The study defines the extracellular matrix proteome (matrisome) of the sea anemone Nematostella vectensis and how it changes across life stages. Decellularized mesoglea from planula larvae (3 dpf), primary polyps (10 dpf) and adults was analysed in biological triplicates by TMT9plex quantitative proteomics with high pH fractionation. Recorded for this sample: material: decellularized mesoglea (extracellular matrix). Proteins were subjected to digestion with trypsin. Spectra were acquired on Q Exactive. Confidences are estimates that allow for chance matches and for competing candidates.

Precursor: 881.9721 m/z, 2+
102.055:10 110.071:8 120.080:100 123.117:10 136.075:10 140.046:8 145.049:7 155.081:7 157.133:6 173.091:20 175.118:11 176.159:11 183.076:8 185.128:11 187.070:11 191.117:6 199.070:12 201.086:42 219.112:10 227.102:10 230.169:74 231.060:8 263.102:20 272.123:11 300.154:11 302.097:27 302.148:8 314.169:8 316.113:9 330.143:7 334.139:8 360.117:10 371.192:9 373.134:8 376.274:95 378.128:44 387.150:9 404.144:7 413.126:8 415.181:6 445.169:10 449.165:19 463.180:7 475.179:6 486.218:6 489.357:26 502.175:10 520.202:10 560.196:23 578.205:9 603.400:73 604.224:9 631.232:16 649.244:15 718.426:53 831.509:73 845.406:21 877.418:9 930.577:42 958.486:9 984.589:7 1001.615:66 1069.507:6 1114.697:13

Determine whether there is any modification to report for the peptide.
Yes, list a TMT 6/10/11-plex tag on K14.

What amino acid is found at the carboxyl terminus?
It is lysine (K).

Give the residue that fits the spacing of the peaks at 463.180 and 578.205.
Peak-to-peak difference 115.025; matches aspartate (D), residue mass 115.027.

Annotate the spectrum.
y1 376.27
y2 489.36
y3 603.40
y4 718.43
y5 831.51
y6 930.58
y7 1001.62
y8 1114.70
b2 201.09
b4 463.18
b5 578.21
b6 649.24
y7-NH3 984.59
b2-H2O 183.08
b3-H2O 330.14
b4-H2O 445.17
b5-H2O 560.20
b6-H2O 631.23
a1 102.06
a2 173.09
int(AI-CO) 157.13
int(AI) 185.13
int(DA) 187.07
int(AF-CO) 191.12
int(AF) 219.11
int(DD) 231.06
int(FD) 263.10
int(DAI) 300.15
int(DDA) 302.10
int(AFD) 334.14
int(DAIA) 371.19
int(FDD) 378.13
int(DDAI) 415.18
int(AFDD) 449.17
F immonium 120.08
tag ion 230.17

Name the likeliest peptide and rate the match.
EAFDDAIAVLDNLK(tmt)
Certainty: 0.99
Lower-ranked matches: n/a

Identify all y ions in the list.
y1, y2, y3, y4, y5, y6, y7 and y8.